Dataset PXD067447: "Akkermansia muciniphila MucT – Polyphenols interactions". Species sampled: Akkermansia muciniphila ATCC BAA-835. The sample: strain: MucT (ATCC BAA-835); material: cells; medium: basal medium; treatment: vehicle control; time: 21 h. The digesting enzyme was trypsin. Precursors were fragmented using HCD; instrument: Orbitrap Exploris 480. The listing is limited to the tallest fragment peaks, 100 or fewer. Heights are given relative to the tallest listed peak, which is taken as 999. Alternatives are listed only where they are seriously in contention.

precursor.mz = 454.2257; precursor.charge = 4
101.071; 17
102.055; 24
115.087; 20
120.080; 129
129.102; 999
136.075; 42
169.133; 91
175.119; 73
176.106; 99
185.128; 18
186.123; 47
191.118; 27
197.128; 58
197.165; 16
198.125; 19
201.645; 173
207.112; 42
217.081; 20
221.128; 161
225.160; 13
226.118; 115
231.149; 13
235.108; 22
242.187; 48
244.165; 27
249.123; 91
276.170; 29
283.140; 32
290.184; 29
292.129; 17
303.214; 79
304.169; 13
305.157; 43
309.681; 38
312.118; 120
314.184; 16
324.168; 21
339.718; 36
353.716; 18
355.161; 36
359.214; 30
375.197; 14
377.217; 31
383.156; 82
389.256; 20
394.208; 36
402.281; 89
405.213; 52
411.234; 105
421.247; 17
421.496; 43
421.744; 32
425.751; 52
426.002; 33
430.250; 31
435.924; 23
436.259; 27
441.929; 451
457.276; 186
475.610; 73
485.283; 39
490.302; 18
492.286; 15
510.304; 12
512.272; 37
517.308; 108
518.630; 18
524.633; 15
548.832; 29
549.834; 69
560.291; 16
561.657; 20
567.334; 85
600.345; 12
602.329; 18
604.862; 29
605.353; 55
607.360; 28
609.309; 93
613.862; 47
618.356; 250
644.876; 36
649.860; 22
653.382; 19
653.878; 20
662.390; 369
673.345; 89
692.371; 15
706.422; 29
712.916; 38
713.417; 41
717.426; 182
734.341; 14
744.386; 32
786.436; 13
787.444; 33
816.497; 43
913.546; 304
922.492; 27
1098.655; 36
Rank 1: AFKPSESSEELPHAER
Assignment confidence: very likely
Not ruled out: none close
Modifications: none; Matched intensity: 6%; Bond coverage: 4 of 15; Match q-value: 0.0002; Protein: TPR repeat-containing protein (Amuc_1776, B2UMN8); Taxon: Akkermansia muciniphila; Precursor neutral mass: 1812.874 Da
Annotation: 102.055 -> imm E; 120.080 -> imm F; 175.119 -> y1; 191.118 -> a2; 305.157 -> y5^2; 375.197 -> y3; 609.309 -> y5; 734.341 -> y13^2
Another precursor seems to contribute: IKFTPQGKPVVTDVKR (4+), giving 242.187 -> b2; 303.214 -> y2; 389.256 -> b3; 402.281 -> y3; 490.302 -> b4; 517.308 -> y4; 618.356 -> y5; 717.426 -> y6; 816.497 -> y7; 913.546 -> y8; 1098.655 -> y10